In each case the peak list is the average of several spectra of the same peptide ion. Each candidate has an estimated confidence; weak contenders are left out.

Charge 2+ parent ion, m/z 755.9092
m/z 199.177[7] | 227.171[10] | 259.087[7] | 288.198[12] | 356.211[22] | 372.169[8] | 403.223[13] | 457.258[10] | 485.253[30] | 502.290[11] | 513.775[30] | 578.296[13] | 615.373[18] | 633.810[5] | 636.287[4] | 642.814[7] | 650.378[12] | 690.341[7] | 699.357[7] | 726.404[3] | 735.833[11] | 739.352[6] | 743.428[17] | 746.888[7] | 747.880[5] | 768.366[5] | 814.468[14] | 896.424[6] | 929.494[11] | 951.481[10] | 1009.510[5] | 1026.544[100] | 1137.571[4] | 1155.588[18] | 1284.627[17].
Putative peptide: LLEEPDAQLVDIR
Match confidence: 99%
Formula: C66H111N17O23
Theoretical neutral mass: 1509.8039 Da
Order not fixed by the main ion series: I12-R13
Matched peaks:
1026.544 → y9
513.775 → y9^2+
485.253 → b4
356.211 → b3
1155.588 → y10
615.373 → y5
1284.627 → y11
743.428 → y6
814.468 → y7
578.296 → y10^2+
403.223 → y3
288.198 → y2
502.290 → y4
929.494 → y8
457.258 → a4
227.171 → b2
372.169 → internal LEE
259.087 → internal EE
746.888 → prec-H2O^2+
699.357 → y12^2+
199.177 → a2
642.814 → y11^2+
896.424 → b8
768.366 → b7
1009.510 → b9
633.810 → y11-H2O^2+
1137.571 → y10-H2O
726.404 → y6-NH3

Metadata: The sample comes from Zea mays. Fragmentation by CID.